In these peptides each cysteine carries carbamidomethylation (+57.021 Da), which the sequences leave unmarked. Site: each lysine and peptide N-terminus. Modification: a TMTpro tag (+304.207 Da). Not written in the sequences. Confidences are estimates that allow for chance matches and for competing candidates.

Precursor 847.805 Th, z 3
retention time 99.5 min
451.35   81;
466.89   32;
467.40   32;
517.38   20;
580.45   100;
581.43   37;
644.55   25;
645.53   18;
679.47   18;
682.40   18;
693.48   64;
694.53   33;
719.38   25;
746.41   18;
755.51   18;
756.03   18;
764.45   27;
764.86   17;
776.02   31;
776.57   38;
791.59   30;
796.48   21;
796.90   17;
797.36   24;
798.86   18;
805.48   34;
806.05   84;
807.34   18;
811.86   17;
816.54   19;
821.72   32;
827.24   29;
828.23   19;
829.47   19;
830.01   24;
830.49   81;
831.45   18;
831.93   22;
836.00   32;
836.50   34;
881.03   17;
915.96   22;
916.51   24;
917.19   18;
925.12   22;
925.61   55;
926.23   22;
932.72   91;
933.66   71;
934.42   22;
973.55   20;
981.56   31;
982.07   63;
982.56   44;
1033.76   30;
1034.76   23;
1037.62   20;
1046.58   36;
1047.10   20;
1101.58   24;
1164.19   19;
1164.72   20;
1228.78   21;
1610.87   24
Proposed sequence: LLLFSDGN(deam)SQGATPAAIEK
Probability correct: 60%
Runners-up: LLLFSDGNSQ(deam)GATPAAIEK [35%]
Same sequence; the site is what is uncertain.
From protein: Collagen alpha-1(VI) chain (COL6A1, P12109)
Organism: Homo sapiens
Fragment annotation, taking the likeliest candidate:
y1: 451.35
y6(2+): 466.89
y7(2+): 517.38
y2: 580.45
b3: 644.55
y3: 693.48
y3+i: 694.53
b11(2+): 719.38
y4: 764.45
b4: 791.59
b13-18(2+): 796.48
b13(2+): 805.48
b16(2+): 925.12
y6: 932.72
b17(2+): 981.56
y7: 1033.76
y7+i: 1034.76

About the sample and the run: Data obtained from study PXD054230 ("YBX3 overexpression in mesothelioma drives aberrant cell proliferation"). Source species: Homo sapiens. Recorded for this sample: material: cultured cells; extract: OOPS interface (RNA-bound proteins); mixed conditions: mesothelioma patient-derived cell lines 7T, 8T, 13T and healthy primary control cells. Proteins were subjected to digestion with trypsin. Fragmentation by CID; spectra measured on Orbitrap Fusion Lumos. Fragment m/z values are accurate only to about 0.5.